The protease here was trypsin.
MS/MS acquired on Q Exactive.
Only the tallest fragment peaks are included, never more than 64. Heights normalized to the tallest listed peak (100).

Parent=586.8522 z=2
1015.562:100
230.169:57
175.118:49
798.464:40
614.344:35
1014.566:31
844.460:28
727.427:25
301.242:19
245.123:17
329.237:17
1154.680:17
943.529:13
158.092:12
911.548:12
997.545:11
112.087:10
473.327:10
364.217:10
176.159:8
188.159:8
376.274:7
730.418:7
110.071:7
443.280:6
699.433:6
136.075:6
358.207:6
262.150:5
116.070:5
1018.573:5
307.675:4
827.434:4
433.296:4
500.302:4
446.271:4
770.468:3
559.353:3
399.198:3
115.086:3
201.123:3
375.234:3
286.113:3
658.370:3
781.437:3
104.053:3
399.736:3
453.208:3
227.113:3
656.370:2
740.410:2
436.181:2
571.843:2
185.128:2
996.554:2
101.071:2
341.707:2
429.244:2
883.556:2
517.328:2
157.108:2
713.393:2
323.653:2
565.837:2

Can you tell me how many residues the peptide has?
The peptide has 9 residues.

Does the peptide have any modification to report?
Yes, record a TMT 6/10/11-plex tag on the N-terminus.

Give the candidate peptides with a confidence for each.
(tmt)-VNGNLALSR - very strong

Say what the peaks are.
m/z 175.118: y1
m/z 262.150: y2
m/z 375.234: y3
m/z 446.271: y4
m/z 559.353: y5
m/z 730.418: y7
m/z 844.460: y8
m/z 329.237: b1
m/z 443.280: b2
m/z 500.302: b3
m/z 614.344: b4
m/z 727.427: b5
m/z 798.464: b6
m/z 911.548: b7
m/z 157.108: y1-H2O
m/z 158.092: y1-NH3
m/z 245.123: y2-NH3
m/z 358.207: y3-NH3
m/z 429.244: y4-NH3
m/z 656.370: y6-NH3
m/z 713.393: y7-NH3
m/z 827.434: y8-NH3
m/z 781.437: b6-NH3
m/z 301.242: a1
m/z 699.433: a5
m/z 770.468: a6
m/z 883.556: a7
m/z 185.128: int(LA)
m/z 201.123: int(LS)
m/z 286.113: int(NGN)
m/z 399.198: int(NGNL)
m/z 112.087: imm. R-NH3
m/z 230.169: intact tag

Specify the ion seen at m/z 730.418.
The peak at m/z 730.418 is the ion y7, which here means the last 7 residues (GNLALSR), charge 1+.

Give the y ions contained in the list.
y1, y2, y3, y4, y5, y7 and y8.

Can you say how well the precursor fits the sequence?
The mass error is +1.9 ppm, as the calculated m/z is 586.8511.

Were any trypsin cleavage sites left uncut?
There are none.